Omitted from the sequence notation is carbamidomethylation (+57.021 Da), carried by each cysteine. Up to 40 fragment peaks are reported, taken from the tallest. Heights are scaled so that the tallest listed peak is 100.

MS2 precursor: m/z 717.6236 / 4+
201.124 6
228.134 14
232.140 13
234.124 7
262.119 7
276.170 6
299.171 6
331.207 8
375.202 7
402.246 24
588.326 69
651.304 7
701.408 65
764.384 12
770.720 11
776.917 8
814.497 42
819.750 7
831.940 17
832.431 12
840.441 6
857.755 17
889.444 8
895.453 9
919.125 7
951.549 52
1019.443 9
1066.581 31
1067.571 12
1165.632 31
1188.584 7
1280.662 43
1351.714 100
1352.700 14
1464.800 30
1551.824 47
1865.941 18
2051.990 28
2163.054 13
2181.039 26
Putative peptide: LALNFKEGEGEQSIADVDHLIWAVGR 99%
Modified residues: none | Chemical formula: C128H199N35O40 | Error: +1.4 ppm | Intensity explained: 85% | Cleavages seen: 17 of 25 | Protein match: Glutathione reductase (SMACR_04094, A0A8S8ZM05) | Residues: 287-312 | Order taken from the database: L1-K6, G8-E9, G10-E11, G25-R26
Fragment annotation: 1351.71: y12; 588.33: y5; 701.41: y6; 951.55: y8; 1551.82: y14; 1280.66: y11; 814.50: y7; 1165.63: y10; 1066.58: y9; 1464.80: y13; 2051.99: y19; 2181.04: y20; 402.25: y4; 1865.94: y17; 831.94: y15-NH3²⁺; 228.13: LN internal; 232.14: y2; 2163.05: y20-H2O; 331.21: y3; 262.12: NF internal; 375.20: LNF internal; 1188.58: b11; 234.12: NF-CO internal; 299.17: ALN internal; 276.17: FK internal; 840.44: y15²⁺; 201.12: SI internal

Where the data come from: Taxonomy: Sordaria macrospora. Sample details: strain: R19027 (wild type); genotype: wild type; genome: PRJNA391581; material: mycelium; time: 7 days; medium: BMM liquid medium; method: trypsin digestion, pH 8. Proteins were subjected to digestion with trypsin.